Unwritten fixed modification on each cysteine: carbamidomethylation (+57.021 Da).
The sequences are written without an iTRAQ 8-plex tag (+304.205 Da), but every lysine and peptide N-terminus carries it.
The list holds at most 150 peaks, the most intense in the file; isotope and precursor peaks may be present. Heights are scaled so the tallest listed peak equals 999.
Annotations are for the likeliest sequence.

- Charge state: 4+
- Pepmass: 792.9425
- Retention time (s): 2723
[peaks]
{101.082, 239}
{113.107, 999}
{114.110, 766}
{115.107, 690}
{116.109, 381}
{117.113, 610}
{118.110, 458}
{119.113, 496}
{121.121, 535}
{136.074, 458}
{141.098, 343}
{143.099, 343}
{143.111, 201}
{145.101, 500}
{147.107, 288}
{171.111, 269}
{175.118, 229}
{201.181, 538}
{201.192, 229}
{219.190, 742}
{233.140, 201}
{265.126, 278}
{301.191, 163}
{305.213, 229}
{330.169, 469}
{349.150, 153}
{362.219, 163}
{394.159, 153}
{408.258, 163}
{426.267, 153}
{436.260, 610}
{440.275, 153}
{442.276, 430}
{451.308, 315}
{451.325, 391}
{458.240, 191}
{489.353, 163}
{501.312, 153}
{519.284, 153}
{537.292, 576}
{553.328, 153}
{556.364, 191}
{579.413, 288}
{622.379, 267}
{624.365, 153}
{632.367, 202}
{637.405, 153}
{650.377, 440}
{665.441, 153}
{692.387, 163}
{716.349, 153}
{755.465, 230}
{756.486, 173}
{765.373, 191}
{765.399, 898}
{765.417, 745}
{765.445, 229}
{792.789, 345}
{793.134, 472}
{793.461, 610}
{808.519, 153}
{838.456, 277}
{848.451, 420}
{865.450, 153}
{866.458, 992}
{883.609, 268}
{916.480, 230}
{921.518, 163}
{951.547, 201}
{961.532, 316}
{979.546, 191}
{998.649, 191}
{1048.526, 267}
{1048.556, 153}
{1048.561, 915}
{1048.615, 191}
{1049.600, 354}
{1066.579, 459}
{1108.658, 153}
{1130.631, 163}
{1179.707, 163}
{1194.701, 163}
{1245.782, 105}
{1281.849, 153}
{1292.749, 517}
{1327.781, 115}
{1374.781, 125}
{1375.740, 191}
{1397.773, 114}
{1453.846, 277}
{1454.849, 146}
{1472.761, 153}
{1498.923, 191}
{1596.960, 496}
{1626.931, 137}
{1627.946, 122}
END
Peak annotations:
reporter ion	113.107
reporter ion	114.110
reporter ion	115.107
reporter ion	116.109
reporter ion	117.113
reporter ion	118.110
reporter ion	119.113
reporter ion	121.121
imm. Y	136.074
cleaved tag	305.213
internal TLD	330.169
internal YET	394.159
a1	408.258
b1	436.260
y1	451.325
b2-H2O	519.284
b2	537.292
y4 2+	556.364
a3	622.379
b3-H2O	632.367
b3	650.377
b4	765.417
b5-H2O	848.451
b5	866.458
y2	883.609
a6	951.547
b6-H2O	961.532
b6	979.546
y3	998.649
b7-H2O	1048.561
b7	1066.579
y6	1281.849
y9	1596.960
Candidates, best first:
#1 MTLDTLSIYETPSMGLLDKK: confident, 99%
PTMs: only the fixed ones
Chemical formula: C120[13C]21H238N31[15N]3O42S2
Calculated monoisotopic mass: 3167.7590 Da
Precursor error: -5.7 ppm
Matched intensity: 48%
Bonds covered: 13 of 19
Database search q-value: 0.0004
Organism: Mus musculus

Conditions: Sample from Mus musculus. The sample: material: cultured fibroblast cells; time: 24 h treatment; medium: DMEM with 10% fetal bovine serum; mixed in run: normal NIH-3T3 and Ras-transformed NIH-3T3 cells treated with vehicle (DMSO), geldanamycin, PU-H71 or pochoxime A. The digest was prepared with trypsin. The measurements were made on TripleTOF 5600.